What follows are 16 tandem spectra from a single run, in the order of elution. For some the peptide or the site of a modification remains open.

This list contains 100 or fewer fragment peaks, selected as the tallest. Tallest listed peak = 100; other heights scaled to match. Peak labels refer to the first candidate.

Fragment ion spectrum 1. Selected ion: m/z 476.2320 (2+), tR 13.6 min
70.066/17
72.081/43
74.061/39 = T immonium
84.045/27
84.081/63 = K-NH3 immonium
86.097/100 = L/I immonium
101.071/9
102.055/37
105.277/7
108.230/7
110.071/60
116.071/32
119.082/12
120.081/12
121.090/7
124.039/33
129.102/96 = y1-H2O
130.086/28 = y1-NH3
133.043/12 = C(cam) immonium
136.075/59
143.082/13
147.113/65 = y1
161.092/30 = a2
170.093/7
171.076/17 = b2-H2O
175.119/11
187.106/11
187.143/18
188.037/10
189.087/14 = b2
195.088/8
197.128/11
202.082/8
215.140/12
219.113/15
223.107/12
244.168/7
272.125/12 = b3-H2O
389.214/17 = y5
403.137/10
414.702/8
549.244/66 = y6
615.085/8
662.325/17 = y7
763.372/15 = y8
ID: STTIC(+57.02)GGGAK 0.95
Cleavages seen: 5 of 9 | Order not shown by the fragments: S1-T2, G6-A9

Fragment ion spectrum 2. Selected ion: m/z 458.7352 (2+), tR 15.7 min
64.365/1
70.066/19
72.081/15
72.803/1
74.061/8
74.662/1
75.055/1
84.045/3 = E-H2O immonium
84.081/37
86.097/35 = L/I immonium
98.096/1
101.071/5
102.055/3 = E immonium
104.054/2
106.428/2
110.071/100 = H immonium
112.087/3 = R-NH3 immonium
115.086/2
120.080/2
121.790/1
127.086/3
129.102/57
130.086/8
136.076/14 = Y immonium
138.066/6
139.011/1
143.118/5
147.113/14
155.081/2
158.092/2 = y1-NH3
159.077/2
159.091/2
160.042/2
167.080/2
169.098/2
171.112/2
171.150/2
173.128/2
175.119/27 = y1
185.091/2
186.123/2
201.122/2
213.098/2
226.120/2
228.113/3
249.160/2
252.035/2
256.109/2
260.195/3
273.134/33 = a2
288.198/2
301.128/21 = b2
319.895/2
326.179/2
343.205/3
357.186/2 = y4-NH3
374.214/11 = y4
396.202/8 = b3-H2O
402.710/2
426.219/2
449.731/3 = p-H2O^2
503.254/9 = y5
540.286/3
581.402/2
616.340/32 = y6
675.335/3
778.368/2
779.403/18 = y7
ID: HYLEGAAR 0.90
Cleavages seen: 5 of 7 | Order not shown by the fragments: G5-A7

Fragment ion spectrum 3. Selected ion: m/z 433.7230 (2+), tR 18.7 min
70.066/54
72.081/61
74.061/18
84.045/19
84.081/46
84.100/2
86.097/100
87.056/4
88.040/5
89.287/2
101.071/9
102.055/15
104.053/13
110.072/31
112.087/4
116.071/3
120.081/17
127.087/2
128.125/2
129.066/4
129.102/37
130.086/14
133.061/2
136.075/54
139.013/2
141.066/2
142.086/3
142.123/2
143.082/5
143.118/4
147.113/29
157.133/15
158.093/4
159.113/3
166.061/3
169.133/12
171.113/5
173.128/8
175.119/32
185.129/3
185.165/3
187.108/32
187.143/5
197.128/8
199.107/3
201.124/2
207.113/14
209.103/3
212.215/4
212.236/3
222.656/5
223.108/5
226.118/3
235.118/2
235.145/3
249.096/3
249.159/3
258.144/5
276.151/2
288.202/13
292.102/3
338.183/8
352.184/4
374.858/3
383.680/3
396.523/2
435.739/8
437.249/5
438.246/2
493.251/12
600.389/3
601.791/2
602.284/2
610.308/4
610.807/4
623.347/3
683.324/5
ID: unidentified

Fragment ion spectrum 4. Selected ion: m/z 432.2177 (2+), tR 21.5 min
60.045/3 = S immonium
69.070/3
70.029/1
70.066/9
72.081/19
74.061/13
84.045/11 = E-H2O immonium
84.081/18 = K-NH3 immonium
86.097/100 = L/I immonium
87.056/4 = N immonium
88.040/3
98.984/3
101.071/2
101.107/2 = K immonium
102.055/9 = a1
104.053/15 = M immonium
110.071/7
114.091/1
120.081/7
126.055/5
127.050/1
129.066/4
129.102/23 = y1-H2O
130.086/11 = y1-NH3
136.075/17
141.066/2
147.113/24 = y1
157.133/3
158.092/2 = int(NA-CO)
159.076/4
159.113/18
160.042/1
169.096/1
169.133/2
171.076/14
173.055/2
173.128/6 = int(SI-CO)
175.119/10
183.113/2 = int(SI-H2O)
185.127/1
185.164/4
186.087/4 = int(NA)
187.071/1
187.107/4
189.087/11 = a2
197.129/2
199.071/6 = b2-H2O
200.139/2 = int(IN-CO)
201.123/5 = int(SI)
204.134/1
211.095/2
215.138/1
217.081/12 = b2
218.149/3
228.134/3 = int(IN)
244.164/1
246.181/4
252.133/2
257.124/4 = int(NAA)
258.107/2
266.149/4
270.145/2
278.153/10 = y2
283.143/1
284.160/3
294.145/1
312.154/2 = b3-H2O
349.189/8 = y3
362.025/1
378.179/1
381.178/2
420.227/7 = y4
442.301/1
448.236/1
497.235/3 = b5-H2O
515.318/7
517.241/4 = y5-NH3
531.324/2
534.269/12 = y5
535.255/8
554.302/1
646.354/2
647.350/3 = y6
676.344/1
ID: ESINAAMK 0.95
Cleavages seen: 6 of 7 | Order not shown by the fragments: E1-S2

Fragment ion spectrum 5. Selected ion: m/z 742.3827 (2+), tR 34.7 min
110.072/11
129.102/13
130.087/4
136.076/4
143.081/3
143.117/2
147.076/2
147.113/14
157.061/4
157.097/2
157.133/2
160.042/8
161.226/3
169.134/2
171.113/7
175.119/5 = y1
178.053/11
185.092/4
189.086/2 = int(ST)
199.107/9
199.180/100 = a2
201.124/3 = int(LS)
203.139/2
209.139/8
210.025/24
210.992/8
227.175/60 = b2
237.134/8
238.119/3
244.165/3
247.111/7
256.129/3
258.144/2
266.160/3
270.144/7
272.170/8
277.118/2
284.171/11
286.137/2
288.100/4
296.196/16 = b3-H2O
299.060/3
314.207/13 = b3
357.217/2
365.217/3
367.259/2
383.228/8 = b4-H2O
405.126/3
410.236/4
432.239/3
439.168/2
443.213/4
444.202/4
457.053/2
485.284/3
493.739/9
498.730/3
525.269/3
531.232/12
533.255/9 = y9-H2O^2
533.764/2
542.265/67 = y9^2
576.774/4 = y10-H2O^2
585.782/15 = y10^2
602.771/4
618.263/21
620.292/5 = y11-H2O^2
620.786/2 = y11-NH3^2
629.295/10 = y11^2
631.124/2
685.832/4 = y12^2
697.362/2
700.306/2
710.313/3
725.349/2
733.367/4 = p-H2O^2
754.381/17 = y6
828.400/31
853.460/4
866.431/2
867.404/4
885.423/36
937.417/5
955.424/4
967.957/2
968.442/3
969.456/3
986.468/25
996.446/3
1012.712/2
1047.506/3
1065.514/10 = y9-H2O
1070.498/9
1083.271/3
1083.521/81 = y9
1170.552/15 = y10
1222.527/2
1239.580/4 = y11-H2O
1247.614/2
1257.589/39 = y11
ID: LLSSTNNIATFM(+15.99)R 0.75

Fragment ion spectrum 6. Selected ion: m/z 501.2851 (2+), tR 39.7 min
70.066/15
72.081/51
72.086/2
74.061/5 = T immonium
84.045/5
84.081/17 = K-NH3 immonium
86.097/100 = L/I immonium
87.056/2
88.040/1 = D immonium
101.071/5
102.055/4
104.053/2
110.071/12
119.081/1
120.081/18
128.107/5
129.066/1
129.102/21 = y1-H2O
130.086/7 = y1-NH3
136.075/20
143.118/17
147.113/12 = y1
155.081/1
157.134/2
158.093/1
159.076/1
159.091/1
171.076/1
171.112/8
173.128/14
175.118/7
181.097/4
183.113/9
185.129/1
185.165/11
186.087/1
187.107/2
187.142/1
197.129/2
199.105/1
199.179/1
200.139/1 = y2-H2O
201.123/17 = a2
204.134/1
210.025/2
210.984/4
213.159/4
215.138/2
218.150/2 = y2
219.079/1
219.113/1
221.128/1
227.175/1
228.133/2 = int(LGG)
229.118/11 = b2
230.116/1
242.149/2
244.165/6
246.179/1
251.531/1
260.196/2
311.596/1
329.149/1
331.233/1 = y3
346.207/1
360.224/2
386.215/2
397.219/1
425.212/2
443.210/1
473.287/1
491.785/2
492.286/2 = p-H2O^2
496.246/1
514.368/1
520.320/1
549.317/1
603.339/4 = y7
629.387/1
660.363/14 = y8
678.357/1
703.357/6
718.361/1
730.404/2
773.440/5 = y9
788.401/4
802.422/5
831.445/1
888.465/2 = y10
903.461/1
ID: LDLGGGGTIAK 0.95
Cleavages seen: 7 of 10 | Order not shown by the fragments: G5-T8

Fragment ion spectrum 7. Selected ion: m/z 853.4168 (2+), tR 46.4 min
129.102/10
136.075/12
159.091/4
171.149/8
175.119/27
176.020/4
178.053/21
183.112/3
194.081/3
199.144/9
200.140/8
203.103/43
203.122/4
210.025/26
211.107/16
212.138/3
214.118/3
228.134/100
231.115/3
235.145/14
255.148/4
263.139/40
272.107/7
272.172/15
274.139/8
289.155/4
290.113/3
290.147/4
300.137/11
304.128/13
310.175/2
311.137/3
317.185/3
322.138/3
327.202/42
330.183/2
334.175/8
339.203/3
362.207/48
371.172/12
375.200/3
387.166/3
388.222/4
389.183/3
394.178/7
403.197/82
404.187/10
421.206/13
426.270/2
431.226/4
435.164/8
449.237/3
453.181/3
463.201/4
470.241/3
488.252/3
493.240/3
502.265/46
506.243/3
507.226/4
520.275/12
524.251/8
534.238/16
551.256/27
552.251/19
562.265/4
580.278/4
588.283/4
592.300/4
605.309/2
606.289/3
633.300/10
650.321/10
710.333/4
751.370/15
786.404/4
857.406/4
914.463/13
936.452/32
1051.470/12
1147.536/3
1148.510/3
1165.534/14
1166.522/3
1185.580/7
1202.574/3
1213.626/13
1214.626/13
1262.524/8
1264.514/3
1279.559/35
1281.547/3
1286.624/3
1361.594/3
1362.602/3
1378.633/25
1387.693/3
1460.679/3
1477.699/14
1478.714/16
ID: no reliable match

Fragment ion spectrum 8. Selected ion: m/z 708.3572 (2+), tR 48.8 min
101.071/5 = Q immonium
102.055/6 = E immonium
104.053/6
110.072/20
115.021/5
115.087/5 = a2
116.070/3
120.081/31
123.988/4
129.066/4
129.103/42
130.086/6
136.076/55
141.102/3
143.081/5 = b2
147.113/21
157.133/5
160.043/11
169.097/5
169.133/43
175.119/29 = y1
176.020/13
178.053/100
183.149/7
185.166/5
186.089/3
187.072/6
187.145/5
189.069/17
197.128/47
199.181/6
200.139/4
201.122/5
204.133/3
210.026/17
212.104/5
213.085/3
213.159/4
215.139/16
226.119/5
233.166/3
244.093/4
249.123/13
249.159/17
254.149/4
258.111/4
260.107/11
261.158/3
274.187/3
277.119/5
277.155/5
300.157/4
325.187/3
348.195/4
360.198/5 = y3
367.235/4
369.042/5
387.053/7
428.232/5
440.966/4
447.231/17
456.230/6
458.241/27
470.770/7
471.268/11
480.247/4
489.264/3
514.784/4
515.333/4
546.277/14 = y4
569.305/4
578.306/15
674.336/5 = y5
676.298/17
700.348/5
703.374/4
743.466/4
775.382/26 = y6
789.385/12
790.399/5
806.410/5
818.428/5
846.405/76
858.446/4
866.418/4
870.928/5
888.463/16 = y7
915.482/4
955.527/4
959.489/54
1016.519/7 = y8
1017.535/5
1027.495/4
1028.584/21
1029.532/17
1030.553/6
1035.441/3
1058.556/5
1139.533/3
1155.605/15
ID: AAAGEQLTQWANR 0.90
Cleavages seen: 8 of 12 | Order not shown by the fragments: A3-E5, A11-N12

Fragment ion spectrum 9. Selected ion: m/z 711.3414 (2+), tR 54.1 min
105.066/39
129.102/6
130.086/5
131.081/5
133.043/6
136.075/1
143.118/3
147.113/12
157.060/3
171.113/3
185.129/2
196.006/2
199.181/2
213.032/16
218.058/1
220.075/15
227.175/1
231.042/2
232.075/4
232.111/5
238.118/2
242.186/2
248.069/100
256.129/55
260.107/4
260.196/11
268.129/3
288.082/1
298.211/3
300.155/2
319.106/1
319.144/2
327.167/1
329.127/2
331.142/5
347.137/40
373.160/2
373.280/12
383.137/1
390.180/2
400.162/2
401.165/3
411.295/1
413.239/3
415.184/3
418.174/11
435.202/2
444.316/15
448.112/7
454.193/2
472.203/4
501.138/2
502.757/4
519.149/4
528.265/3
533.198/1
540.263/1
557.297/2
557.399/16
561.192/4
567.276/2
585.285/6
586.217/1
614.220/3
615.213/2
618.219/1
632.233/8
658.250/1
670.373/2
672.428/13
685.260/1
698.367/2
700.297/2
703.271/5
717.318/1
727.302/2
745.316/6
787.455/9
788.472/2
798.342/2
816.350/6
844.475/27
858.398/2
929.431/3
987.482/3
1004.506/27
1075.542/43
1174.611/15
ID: no reliable match

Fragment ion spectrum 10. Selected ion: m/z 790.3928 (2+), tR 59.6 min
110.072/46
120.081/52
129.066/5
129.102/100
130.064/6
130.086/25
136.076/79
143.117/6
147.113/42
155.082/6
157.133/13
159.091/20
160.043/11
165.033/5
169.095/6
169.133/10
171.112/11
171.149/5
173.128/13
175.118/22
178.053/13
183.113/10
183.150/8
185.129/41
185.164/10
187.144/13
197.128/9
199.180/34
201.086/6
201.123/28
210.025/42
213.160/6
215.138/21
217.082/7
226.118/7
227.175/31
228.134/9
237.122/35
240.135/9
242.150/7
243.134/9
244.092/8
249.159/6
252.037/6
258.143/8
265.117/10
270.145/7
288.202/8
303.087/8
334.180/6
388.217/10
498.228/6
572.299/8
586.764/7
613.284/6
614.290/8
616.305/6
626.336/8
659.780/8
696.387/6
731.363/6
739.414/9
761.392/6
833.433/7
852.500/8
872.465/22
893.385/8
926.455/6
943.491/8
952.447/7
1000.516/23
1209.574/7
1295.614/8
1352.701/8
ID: not identified

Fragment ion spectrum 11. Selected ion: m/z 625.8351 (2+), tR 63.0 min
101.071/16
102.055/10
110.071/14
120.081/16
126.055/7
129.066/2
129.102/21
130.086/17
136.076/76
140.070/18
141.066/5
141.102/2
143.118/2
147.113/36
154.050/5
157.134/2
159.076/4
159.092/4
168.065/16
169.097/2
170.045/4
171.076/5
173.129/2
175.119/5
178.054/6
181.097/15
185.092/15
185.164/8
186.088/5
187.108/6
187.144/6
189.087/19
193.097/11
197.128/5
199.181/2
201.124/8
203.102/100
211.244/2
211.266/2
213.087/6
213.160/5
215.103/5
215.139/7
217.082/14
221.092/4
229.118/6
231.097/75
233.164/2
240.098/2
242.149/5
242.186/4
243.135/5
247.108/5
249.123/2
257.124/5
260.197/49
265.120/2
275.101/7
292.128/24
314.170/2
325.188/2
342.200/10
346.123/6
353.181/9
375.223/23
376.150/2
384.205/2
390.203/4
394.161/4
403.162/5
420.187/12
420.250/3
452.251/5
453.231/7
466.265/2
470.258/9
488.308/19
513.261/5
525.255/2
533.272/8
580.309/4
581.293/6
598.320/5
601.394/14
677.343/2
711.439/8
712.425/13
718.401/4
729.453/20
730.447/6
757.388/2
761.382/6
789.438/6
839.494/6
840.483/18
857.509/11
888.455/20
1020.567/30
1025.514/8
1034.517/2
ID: unassigned

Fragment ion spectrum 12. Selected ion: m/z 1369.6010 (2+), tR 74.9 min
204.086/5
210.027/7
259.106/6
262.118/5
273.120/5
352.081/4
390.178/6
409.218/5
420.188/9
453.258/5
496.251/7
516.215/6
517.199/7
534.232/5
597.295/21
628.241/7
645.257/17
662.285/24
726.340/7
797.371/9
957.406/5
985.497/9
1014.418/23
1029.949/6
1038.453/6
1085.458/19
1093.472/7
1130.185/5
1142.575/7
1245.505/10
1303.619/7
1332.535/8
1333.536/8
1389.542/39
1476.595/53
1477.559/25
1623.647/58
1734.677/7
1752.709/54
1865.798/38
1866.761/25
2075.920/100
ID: unidentified

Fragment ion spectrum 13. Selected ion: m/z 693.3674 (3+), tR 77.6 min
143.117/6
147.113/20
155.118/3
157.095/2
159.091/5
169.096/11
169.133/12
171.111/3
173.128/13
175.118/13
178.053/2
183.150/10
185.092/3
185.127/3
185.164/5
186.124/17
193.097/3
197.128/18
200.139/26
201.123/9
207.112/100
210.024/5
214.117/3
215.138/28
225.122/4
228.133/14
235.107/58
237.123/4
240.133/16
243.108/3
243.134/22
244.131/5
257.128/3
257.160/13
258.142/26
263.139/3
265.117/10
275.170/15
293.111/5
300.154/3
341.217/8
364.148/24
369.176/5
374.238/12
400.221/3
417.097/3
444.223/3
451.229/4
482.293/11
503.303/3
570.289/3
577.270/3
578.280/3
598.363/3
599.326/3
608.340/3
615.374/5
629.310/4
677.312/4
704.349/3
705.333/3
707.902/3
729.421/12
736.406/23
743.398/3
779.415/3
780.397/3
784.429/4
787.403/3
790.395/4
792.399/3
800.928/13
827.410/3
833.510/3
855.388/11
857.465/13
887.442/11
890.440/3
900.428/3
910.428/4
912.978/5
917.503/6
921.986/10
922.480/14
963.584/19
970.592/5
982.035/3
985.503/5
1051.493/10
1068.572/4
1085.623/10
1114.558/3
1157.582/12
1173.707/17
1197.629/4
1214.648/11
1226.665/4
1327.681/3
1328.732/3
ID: none found

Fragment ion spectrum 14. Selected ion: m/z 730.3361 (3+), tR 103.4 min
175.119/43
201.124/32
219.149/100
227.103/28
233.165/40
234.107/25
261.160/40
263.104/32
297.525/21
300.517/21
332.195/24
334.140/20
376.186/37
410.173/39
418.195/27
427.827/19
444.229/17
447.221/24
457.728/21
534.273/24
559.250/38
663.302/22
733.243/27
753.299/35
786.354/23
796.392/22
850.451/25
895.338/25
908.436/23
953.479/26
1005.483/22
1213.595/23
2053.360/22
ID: unknown

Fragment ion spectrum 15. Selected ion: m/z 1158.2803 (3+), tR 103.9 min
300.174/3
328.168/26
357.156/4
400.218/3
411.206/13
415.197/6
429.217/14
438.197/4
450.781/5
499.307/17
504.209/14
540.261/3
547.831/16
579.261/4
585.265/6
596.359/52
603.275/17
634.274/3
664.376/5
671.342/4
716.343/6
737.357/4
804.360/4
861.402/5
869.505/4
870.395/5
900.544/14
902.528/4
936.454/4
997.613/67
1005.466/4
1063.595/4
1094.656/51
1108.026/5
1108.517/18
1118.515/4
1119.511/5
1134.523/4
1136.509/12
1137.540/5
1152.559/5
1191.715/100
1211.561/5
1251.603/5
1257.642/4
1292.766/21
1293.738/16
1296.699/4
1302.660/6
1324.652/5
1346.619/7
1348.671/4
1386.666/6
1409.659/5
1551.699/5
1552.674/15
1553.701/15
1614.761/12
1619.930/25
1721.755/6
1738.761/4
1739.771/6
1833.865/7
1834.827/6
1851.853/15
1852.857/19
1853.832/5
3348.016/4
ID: no reliable match

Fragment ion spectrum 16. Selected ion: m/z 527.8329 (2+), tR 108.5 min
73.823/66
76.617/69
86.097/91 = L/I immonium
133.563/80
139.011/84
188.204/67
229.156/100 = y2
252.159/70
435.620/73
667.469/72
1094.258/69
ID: TSKPILVSLP 0.25

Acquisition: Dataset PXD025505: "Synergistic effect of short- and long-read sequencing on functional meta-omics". Experimental condition: organism: human gut metagenome; material: feces; clinical group: healthy; extract: protein fraction from sequential DNA/RNA/protein extraction, in-gel tryptic digest. Enzyme: trypsin. The measurements were made on Q Exactive HF.